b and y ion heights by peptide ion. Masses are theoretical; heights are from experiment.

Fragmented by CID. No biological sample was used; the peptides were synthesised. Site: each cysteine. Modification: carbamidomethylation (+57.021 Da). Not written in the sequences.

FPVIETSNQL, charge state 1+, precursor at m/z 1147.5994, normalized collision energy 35
344.197 (3) (b3)
374.203 (2) (y3)
457.281 (6) (b4)
461.235 (1) (y4)
562.283 (8) (y5)
586.324 (29) (b5)
687.371 (18) (b6)
691.326 (9) (y6)
774.403 (9) (b7)
804.410 (20) (y7)
888.446 (32) (b8)
903.478 (3) (y8)
1000.531 (8) (y9)
1016.505 (100) (b9)

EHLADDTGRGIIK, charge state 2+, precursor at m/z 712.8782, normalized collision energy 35
260.197 (11) (y2)
267.109 (23) (b2)
322.216 (1) (y6++)
341.146 (1) (b6++)
373.281 (1) (y3)
380.193 (27) (b3)
420.180 (1) (b8++)
430.253 (8) (y8++)
430.302 (8) (y4)
451.230 (7) (b4)
487.767 (1) (y9++)
498.231 (1) (b9++)
523.285 (2) (y10++)
526.741 (9) (b10++)
566.257 (23) (b5)
579.828 (16) (y11++)
583.283 (36) (b11++)
586.404 (2) (y5)
639.826 (42) (b12++)
643.425 (9) (y6)
648.357 (100) (y12++)
681.284 (53) (b6)
744.473 (79) (y7)
782.332 (3) (b7)
839.353 (1) (b8)
859.500 (56) (y8)
974.527 (27) (y9)
995.454 (6) (b9)
1045.564 (55) (y10)
1052.476 (2) (b10)
1158.648 (39) (y11)
1165.560 (24) (b11)
1278.644 (20) (b12)
1295.707 (1) (y12)

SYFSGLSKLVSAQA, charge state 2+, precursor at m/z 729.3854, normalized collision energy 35
218.114 (5) (y2)
251.103 (1) (b2)
289.151 (3) (y3)
376.183 (28) (y4)
398.171 (2) (b3)
402.235 (1) (y8++)
458.777 (1) (y9++)
475.251 (6) (y5)
485.203 (2) (b4)
487.287 (1) (y10++)
492.263 (1) (b9++)
530.803 (1) (y11++)
541.798 (2) (b10++)
542.225 (2) (b5)
585.314 (2) (b11++)
588.335 (5) (y6)
604.338 (6) (y12++)
620.832 (6) (b12++)
655.309 (9) (b6)
684.862 (60) (b13++)
716.430 (8) (y7)
742.341 (3) (b7)
803.462 (14) (y8)
870.436 (6) (b8)
916.546 (3) (y9)
973.568 (4) (y10)
983.520 (13) (b9)
1060.600 (5) (y11)
1082.588 (100) (b10)
1169.620 (13) (b11)
1207.668 (2) (y12)
1240.657 (25) (b12)
1368.716 (1) (b13)

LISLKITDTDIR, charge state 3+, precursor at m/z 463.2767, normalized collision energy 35
175.119 (2) (y1)
202.119 (1) (y3++)
227.175 (100) (b2)
252.642 (2) (y4++)
278.197 (1) (b5++)
288.203 (81) (y2)
310.156 (2) (y5++)
314.207 (5) (b3)
334.739 (1) (b6++)
360.680 (3) (y6++)
385.263 (2) (b7++)
403.230 (5) (y3)
417.222 (2) (y7++)
427.292 (3) (b4)
442.776 (6) (b8++)
481.269 (9) (y8++)
493.300 (2) (b9++)
504.278 (11) (y4)
537.811 (19) (y9++)
550.814 (18) (b10++)
555.386 (2) (b5)
607.356 (1) (b11++)
619.305 (8) (y5)
637.869 (46) (y11++)
668.471 (2) (b6)
720.352 (5) (y6)
769.518 (2) (b7)
833.436 (4) (y7)
884.545 (1) (b8)
961.531 (1) (y8)
985.593 (1) (b9)
1074.615 (1) (y9)
1100.620 (1) (b10)